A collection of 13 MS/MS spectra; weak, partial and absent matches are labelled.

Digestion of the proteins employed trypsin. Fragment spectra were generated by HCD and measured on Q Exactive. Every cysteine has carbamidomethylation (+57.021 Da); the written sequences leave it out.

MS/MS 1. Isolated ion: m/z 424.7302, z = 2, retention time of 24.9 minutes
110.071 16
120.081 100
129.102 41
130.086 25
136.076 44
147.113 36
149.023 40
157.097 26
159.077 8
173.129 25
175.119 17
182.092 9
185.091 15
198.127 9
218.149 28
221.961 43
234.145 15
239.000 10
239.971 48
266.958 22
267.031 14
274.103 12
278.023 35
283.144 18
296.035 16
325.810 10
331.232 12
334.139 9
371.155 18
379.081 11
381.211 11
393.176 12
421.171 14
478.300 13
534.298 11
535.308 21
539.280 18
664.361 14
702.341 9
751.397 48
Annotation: 147.113 y1 +K, 218.149 y2 +A, 331.232 y3 +L, 478.300 y4 +F, 664.361 y6 +AD, 751.397 y7 +S, 185.091 b2 +PS, 371.155 b4 +AD, 702.341 b7 +FLA, 129.102 y1-H2O, 130.086 y1-NH3, 157.097 a2, 274.103 internal SAD, 334.139 internal ADF, 421.171 internal SADF, 120.081 Imm-F
Potential peptides: {"PSADFLAK": "99%"}

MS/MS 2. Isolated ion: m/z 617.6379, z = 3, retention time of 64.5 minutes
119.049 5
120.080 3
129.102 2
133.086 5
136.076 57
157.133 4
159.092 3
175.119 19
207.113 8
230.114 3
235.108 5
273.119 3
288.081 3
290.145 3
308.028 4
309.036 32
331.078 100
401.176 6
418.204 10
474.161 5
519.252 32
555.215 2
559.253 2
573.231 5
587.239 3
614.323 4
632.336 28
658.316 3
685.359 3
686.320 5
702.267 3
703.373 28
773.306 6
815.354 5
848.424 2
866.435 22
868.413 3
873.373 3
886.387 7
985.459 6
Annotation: 175.119 y1 +R, 290.145 y2 +D, 418.204 y3 +Q, 519.252 y4 +T, 632.336 y5 +L, 703.373 y6 +A, 866.435 y7 +Y, 587.239 b5, 686.320 b6 +V, 815.354 b7 +E, 886.387 b8 +A, 985.459 b9 +V, 273.119 y2-NH3, 401.176 y3-NH3, 614.323 y5-H2O, 685.359 y6-H2O, 848.424 y7-H2O, 559.253 a5, 658.316 a6, 207.113 internal YA-CO, 230.114 internal TQ, 235.108 internal YA, 288.081 internal N[+0.9840]GD, 474.161 internal N[+0.9840]GDW, 136.076 Imm-Y, 159.092 Imm-W
Potential peptides: {"LN[+0.9840]GDWVEAVYALTQDR": "95%"}

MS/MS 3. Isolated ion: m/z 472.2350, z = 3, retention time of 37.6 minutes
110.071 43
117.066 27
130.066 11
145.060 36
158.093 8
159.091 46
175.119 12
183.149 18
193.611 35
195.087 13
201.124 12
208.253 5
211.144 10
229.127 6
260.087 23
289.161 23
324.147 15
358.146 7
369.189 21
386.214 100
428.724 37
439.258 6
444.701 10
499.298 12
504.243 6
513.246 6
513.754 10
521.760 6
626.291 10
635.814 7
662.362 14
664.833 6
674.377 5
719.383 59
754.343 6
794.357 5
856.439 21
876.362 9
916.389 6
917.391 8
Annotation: 175.119 y1 +R, 289.161 y3 +GG, 386.214 y4 +P, 193.611 y4++, 499.298 y5 +L, 662.362 y6 +Y, 719.383 y7 +G, 856.439 y8 +H, 428.724 y8++, 521.760 y9++ +W, 635.814 y11++ +DI, 145.060 b2 +SG, 260.087 b3 +D, 916.389 b8, 158.093 y1-NH3, 369.189 y4-NH3, 513.246 y9-NH3++, 117.066 a2, 183.149 internal LP-CO, 195.087 internal HG, 211.144 internal LP, 324.147 internal WH, 110.071 Imm-H, 159.091 Imm-W
Potential peptides: {"SGDIWHGYLPGGR": "99%"}

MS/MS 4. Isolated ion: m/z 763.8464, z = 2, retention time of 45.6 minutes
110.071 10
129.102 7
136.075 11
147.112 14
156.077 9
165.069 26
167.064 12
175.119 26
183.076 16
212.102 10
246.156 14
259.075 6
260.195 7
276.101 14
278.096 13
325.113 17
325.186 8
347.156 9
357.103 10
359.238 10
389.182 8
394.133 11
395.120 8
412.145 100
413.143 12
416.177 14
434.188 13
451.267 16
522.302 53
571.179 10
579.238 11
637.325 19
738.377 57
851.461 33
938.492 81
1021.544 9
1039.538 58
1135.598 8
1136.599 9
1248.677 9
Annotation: 175.119 y1 +R, 246.156 y2 +A, 359.238 y3 +I, 522.302 y4 +Y, 637.325 y5 +D, 738.377 y6 +T, 851.461 y7 +L, 938.492 y8 +S, 1039.538 y9 +T, 357.103 b4, 571.179 b6-H2O, 136.075 Imm-Y
Potential peptides: {"SGD[-18.0106]DMTSLTDYIAR": "35%", "SGDD[-18.0106]MTSLTDYIAR": "35%", "S[-18.0106]GDDMTSLTDYIAR": "15%"}

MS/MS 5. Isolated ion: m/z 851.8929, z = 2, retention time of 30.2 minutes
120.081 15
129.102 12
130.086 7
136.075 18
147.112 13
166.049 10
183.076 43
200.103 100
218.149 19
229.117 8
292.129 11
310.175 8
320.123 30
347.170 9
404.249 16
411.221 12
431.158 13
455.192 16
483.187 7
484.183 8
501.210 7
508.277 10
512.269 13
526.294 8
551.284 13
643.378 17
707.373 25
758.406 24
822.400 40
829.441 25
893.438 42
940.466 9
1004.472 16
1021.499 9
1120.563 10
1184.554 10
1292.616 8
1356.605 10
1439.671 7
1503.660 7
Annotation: 147.112 y1 +K, 218.149 y2 +A, 404.249 y4 +SV, 551.284 y5 +M[+15.9949], 707.373 y7 +GV, 822.400 y8 +N[+0.9840], 893.438 y9 +A, 1021.499 y10 +Q, 1184.554 y11 +Y, 1356.605 y13 +GD, 1503.660 y14 +F, 200.103 b2 +AQ, 347.170 b3 +F, 129.102 y1-H2O, 130.086 y1-NH3, 643.378 y7-CH4SO, 758.406 y8-CH4SO, 829.441 y9-CH4SO, 1004.472 y10-NH3, 1120.563 y11-CH4SO, 1439.671 y14-CH4SO, 183.076 b2-NH3, 501.210 b5-H2O, 292.129 internal YQ, 320.123 internal FGD, 483.187 internal FGDY, 120.081 Imm-F, 136.075 Imm-Y
Potential peptides: {"AQFGDYQAN[+0.9840]GVM[+15.9949]SVAK": "99%"}

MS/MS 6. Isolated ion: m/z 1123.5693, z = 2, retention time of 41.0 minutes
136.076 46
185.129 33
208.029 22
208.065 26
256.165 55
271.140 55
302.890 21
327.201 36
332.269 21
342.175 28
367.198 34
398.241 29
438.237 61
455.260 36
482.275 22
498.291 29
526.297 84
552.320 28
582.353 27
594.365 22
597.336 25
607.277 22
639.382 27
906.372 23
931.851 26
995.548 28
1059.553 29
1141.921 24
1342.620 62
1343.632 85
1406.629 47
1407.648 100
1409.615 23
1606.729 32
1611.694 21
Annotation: 1406.629 y12, 185.129 b2 +AL, 256.165 b3 +A, 327.201 b4 +A, 455.260 b5 +Q, 526.297 b6 +A, 639.382 b7 +L, 438.237 b5-NH3, 271.140 internal AAQ, 342.175 internal AAQA
Potential peptides: {"ALAAQALAQPTAQDLM[+15.9949]NCVNK selected as M+2": "85%"}

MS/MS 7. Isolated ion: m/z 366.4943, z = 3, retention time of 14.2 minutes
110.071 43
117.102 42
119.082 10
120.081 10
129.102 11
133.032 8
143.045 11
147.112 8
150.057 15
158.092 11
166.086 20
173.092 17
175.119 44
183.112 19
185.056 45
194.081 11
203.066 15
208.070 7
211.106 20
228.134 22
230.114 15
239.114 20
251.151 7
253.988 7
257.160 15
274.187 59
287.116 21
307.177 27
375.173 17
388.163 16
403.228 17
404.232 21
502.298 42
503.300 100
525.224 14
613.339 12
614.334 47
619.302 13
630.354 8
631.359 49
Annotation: 150.057 y1 +M, 287.116 y2 +H, 388.163 y3 +T, 525.224 y4 +H, 375.173 y6-NH3++, 203.066 a2, 110.071 Imm-H
Potential peptides: {"DDTQIHTHM": "75%"}

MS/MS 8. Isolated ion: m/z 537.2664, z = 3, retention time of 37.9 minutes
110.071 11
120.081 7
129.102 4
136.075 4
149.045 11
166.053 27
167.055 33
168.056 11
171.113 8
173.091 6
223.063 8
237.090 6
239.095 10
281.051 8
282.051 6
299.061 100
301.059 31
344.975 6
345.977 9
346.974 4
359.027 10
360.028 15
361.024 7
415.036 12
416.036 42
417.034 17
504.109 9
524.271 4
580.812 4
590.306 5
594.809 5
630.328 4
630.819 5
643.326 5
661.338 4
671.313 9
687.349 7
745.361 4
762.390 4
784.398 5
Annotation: 166.053 y1 +M[+15.9949], 237.090 y2 +A, 171.113 b2 +LG, 671.313 b6, 784.398 b7 +I, 594.809 b11++, 630.328 b12++ +A, 687.349 b13++ +N, 173.091 y2-CH4SO, 762.390 y8-CH4SO, 110.071 Imm-H, 120.081 Imm-F
Potential peptides: {"LGSEFHIPHGLANAM[+15.9949]": "99%"}

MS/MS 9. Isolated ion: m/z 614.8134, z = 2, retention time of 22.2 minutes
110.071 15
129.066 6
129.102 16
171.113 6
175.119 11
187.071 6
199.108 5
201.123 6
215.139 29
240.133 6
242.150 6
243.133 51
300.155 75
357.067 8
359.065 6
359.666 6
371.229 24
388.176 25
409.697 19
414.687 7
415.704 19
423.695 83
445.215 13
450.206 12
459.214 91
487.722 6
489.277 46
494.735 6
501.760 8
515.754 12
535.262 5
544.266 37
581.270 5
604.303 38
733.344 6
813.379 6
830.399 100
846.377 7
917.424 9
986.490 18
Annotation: 175.119 y1 +R, 489.277 y4 +NVT, 604.303 y5 +N[+0.9840], 733.344 y6 +E, 830.399 y7 +P, 415.704 y7++, 986.490 y9 +GV, 243.133 b2 +IE, 300.155 b3 +G, 813.379 y7-NH3, 215.139 a2, 187.071 internal EG, 201.123 internal VT
Potential peptides: {"IEGVPEN[+0.9840]NVTR": "95%"}

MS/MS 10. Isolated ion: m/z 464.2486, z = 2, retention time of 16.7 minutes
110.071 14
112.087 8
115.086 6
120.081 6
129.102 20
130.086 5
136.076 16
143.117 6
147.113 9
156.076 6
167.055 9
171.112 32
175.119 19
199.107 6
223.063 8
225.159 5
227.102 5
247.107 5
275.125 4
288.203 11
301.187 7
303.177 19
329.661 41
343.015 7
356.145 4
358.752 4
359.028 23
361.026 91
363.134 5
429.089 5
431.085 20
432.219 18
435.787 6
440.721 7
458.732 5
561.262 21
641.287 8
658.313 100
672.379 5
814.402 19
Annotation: 175.119 y1 +R, 303.177 y2 +Q, 432.219 y3 +E, 561.262 y4 +E, 658.313 y5 +P, 329.661 y5++, 814.402 y7 +GV, 171.112 b2 +IG, 641.287 y5-NH3, 143.117 a2, 199.107 internal PE-CO, 227.102 internal PE, 356.145 internal PEE, 112.087 Imm-R-NH3
Potential peptides: {"IGVPEEQR": "99%"}

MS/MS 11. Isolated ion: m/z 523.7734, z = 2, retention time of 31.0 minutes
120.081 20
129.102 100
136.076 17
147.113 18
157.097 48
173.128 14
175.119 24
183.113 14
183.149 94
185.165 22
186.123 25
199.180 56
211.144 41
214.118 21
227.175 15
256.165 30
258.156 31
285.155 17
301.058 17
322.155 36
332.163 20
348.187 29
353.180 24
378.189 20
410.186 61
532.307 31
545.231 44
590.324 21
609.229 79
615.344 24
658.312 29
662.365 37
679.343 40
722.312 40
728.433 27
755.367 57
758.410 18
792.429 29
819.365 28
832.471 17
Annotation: 175.119 y1 +R, 322.155 y2 +M[+15.9949], 609.229 y5 +GDD, 722.312 y6 +L, 819.365 y7 +P, 410.186 y7++, 227.175 b2 +LL, 258.156 y2-CH4SO, 545.231 y5-CH4SO, 658.312 y6-CH4SO, 755.367 y7-CH4SO, 378.189 y7-CH4SO++, 199.180 a2
Potential peptides: {"LLPLGDDM[+15.9949]R selected as M+1": "99%"}

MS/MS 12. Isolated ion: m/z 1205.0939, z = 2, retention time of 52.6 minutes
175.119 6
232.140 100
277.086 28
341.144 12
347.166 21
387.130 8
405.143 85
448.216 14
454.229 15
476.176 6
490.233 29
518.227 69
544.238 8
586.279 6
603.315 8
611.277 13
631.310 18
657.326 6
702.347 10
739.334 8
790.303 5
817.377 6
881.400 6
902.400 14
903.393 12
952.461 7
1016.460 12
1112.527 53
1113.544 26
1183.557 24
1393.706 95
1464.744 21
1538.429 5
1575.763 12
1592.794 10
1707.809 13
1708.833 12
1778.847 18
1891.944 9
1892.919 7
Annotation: 175.119 y1 +R, 232.140 y2 +G, 347.166 y3 +N[+0.9840], 448.216 y4 +T, 611.277 y5 +Y, 739.334 y6 +Q, 902.400 y7 +Y, 1112.527 y9 +PI, 1183.557 y10 +A, 1393.706 y12 +PI, 1464.744 y13 +A, 1592.794 y14 +Q, 1707.809 y15 +D, 1778.847 y16 +A, 1891.944 y17 +I, 277.086 b2 +M[+15.9949]E, 405.143 b3 +Q, 518.227 b4 +I, 631.310 b5 +I, 702.347 b6 +A, 817.377 b7 +D, 1016.460 b9 +QA, 1575.763 y14-NH3, 341.144 b3-CH4SO, 387.130 b3-H2O, 454.229 b4-CH4SO, 490.233 a4, 603.315 a5
Potential peptides: {"M[+15.9949]EQIIADQAPIAPIYQYTN[+0.9840]GR": "99%"}

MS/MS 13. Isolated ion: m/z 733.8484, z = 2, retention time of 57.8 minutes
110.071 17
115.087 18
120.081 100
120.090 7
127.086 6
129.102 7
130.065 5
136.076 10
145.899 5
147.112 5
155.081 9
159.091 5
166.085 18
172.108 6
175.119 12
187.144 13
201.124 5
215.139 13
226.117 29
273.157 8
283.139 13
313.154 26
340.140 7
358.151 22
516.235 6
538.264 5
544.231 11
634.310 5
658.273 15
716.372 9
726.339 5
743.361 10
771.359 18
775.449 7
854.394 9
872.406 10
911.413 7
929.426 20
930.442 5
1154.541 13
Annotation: 166.085 y1 +F, 313.154 y2 +F, 538.264 y4 +PQ, 358.151 b3 +GYH, 544.231 b4 +W, 658.273 b5 +N, 771.359 b6 +I, 872.406 b7 +T, 929.426 b8 +G, 1154.541 b10 +PQ, 340.140 b3-H2O, 854.394 b7-H2O, 911.413 b8-H2O, 516.235 a4, 743.361 a6, 127.086 internal GP-CO, 155.081 internal GP, 187.144 internal IT-CO, 215.139 internal IT, 226.117 internal PQ, 283.139 internal GPQ, 110.071 Imm-H, 120.081 Imm-F, 136.076 Imm-Y, 159.091 Imm-W
Potential peptides: {"GYHWNITGPQFF": "99%"}